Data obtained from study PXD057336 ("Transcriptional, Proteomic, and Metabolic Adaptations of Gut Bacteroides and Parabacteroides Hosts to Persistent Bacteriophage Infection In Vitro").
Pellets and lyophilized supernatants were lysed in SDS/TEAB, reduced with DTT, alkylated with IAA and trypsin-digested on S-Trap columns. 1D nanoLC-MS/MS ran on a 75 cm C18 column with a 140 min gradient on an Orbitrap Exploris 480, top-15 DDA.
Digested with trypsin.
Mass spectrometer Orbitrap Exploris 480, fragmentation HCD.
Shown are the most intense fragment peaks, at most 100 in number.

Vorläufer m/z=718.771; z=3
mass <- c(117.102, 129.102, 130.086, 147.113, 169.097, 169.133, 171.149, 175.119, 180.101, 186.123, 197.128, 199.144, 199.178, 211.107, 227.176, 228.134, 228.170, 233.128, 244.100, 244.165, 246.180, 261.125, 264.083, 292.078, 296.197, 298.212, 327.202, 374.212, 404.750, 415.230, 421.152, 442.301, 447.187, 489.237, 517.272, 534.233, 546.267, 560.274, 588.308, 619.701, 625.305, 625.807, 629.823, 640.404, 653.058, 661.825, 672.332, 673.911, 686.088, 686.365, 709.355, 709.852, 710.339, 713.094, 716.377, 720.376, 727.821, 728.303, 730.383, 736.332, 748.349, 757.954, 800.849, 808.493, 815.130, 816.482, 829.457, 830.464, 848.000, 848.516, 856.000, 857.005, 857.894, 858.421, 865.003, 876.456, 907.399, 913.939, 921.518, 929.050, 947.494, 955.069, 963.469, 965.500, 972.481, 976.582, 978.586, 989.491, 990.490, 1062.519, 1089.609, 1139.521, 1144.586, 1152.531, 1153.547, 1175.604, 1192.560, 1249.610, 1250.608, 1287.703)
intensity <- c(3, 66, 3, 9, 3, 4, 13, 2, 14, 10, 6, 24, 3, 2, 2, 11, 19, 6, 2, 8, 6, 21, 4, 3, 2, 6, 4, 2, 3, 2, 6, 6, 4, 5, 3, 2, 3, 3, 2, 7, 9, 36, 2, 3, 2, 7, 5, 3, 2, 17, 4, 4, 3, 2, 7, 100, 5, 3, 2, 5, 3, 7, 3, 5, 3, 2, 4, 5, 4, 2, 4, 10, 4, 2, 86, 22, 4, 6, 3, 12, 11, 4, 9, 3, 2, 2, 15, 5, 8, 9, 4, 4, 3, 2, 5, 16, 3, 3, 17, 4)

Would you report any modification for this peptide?
Nope.

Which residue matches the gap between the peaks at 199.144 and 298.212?
Peak-to-peak difference 99.068; matches valine (V), residue mass 99.068.

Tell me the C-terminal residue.
K = lysine.

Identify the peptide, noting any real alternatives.
#1 VVVKPVTRPTTPAPAPTPVVK 99%

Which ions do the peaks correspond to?
865.003,y17++
129.102,y1-H2O
199.144,b2
228.170,y2-H2O
978.586,y19++
171.149,a2
929.050,y18++
857.005,b17++
147.113,y1
619.701,y18+++
757.954,b15++
298.212,b3
442.301,y4
246.180,y2
808.493,y8
955.069,b19++
856.000,y17-H2O++
848.000,b17-H2O++
673.911,b13++
130.086,y1-NH3
640.404,y6
404.750,y8++
976.582,y10
816.482,y16++
296.197,int PVV
713.094,precursor-NH3+++